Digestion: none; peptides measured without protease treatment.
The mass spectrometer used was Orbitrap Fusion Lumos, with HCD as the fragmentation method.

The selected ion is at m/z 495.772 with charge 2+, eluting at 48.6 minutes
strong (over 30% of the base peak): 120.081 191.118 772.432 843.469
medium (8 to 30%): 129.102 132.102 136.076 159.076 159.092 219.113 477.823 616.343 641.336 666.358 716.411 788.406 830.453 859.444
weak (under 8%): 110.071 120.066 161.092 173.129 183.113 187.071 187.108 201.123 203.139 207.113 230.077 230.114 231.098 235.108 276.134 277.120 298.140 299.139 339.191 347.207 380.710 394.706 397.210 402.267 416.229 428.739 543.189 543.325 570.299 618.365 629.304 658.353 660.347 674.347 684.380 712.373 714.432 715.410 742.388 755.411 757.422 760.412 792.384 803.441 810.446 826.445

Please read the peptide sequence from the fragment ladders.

The uncharged mass of the precursor at m/z 495.772 (2+) is 989.529 Da.

y ladder from the C-terminus, baseline water + proton = 19.018:
y1 132.102: +113.084 = L/I
y2 203.139: +71.037 = A
y(n) 616.343: +413.204 = an open gap
y(n) 715.410: +99.067 = V
y(n) 772.432: +57.022 = G
y(n) 843.469: +71.037 = A
Delta mass, final y ion to intact peptide (MH+): 147.07 = F

Stepping through the b ions from the N-terminus, beginning from a proton (1.007):
b2 219.113: +218.106 = possibly A + F (order not shown)
b3 276.134: +57.021 = G
b(n) 660.347: +384.213 = an open gap
b(n) 788.406: +128.059 = Q
b(n) 859.444: +71.038 = A
From the last b ion up to MH+ less water: 113.08 = L/I

Across the two ladders, b 660.347 to the complement of y 616.343: 285.15 = possibly E + R, or V + W (order not shown)

The steps fix FAGV<gap 285.15>QAL, where a mass stands for residues that they leave open. Any L could be I.

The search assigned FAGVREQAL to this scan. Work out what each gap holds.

RE accounts for the 285.15 gap (calc. 285.144).
Peptide mass: 989.529 Da (calculated).

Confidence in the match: 0.99
Marked peaks:
  120.081 Imm-F
  132.102 y1
  191.118 a2
  203.139 y2
  219.113 b2
  276.134 b3
  394.706 b7++
  616.343 y5
  660.347 b6
  715.410 y6
  755.411 y7-NH3
  760.412 a7
  772.432 y7
  788.406 b7
  826.445 y8-NH3
  843.469 y8
  859.444 b8